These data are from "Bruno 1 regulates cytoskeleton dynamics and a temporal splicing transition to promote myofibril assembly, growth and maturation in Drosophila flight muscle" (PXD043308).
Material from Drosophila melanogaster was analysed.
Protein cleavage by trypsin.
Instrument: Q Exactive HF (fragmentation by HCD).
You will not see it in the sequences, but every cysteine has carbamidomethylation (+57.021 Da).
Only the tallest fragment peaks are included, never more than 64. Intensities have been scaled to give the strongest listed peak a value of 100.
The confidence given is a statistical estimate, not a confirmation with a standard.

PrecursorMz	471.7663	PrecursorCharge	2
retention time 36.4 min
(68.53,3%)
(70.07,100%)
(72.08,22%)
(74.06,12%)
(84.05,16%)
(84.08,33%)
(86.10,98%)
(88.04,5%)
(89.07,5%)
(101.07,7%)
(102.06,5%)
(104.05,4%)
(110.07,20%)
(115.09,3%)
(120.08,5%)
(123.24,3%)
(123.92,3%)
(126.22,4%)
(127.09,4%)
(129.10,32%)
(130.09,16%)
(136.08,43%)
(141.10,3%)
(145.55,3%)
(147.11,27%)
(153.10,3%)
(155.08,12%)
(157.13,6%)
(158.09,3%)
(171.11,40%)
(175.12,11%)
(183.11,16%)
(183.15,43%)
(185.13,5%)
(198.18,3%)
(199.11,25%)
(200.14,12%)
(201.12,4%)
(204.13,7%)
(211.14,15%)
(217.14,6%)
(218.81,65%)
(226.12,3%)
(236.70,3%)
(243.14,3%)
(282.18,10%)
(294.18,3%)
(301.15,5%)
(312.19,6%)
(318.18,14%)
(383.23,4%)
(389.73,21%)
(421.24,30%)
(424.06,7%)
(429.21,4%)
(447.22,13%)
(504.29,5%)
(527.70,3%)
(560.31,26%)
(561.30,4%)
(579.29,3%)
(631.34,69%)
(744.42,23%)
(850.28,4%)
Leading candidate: TPIALENGK (99%)
Mods: none
Explained intensity: 68%
Bonds covered: 8 of 8
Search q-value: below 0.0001
Source protein: ethanolamine-phosphate cytidylyltransferase (Pect, Q9VK25)
Measured neutral mass: 941.518 Da
Identified fragments:
* 70.07 = Imm-P
* 74.06 = a1
* 84.05 = Imm-E-H2O
* 84.08 = Imm-K-NH3
* 86.10 = Imm-L/I
* 102.06 = Imm-E
* 129.10 = y1-H2O
* 130.09 = y1-NH3
* 147.11 = y1
* 157.13 = int. IA-CO
* 171.11 = a2
* 183.15 = int. PI-CO
* 185.13 = int. IA
* 199.11 = b2
* 204.13 = y2
* 211.14 = int. PI
* 243.14 = int. LE
* 282.18 = int. PIA
* 294.18 = b3-H2O
* 301.15 = y3-NH3
* 312.19 = b3
* 318.18 = y3
* 383.23 = b4
* 421.24 = y8^2+
* 429.21 = y4-H2O
* 447.22 = y4
* 560.31 = y5
* 631.34 = y6
* 744.42 = y7